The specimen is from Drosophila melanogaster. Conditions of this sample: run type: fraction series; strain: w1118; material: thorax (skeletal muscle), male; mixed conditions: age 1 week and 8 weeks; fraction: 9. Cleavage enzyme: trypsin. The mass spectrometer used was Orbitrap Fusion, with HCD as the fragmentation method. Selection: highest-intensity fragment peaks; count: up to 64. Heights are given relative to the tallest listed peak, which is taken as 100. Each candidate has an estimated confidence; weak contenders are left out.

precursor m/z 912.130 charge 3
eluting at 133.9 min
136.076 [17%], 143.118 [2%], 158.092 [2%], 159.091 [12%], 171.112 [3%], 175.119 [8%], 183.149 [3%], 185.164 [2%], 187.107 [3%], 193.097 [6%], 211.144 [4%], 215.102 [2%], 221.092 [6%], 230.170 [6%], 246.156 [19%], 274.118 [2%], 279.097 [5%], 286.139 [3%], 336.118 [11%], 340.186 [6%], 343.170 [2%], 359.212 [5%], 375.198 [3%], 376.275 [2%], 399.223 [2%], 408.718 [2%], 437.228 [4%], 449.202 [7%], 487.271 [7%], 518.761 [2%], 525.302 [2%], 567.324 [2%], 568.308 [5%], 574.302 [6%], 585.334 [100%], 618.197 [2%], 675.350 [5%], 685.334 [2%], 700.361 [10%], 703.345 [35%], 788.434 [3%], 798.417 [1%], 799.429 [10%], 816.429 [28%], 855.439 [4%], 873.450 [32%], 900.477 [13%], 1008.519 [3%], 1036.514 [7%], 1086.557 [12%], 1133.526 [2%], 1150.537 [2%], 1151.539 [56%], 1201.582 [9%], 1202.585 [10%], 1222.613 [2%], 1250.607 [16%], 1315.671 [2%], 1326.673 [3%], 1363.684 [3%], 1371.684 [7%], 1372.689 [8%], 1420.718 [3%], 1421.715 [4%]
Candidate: [+229.1629]-EQSELGYDVIGLDWTVDPLEAR (99%)
Calculated monoisotopic mass: 2733.3700 Da | Bond coverage: 20 of 21 | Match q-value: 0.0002 | Taxon: Drosophila melanogaster
Fragment annotation: 136.076 imm Y; 143.118 internal LG-CO; 158.092 y1-NH3+; 159.091 imm W; 171.112 internal LG; 175.119 y1+; 183.149 internal PL-CO; 187.107 internal DV-CO; 193.097 internal GY-CO; 211.144 internal PL; 215.102 internal DV; 221.092 internal GY; 230.170 whole tag; 246.156 y2+; 279.097 internal YD; 286.139 internal GLD; 336.118 internal GYD; 340.186 internal PLE; 359.212 b1+; 375.198 y3+; 399.223 internal IGLD; 449.202 internal LGYD; 487.271 b2+; 567.324 y5-H2O+; 568.308 y5-NH3+; 574.302 b3+; 585.334 y5+; 675.350 a4+; 685.334 b4-H2O+; 700.361 y6+; 703.345 b4+; 788.434 a5+; 798.417 b5-H2O+; 799.429 y7+; 816.429 b5+; 855.439 b6-H2O+; 873.450 b6+; 900.477 y8+; 1008.519 a7+; 1036.514 b7+; 1086.557 y9+; 1133.526 b8-H2O+; 1151.539 b8+; 1201.582 y10+; 1202.585 y10+ M+1; 1222.613 a9+; 1250.607 b9+; 1363.684 b10+; 1371.684 y12+; 1372.689 y12+ M+1; 1420.718 b11+; 1421.715 b11+ M+1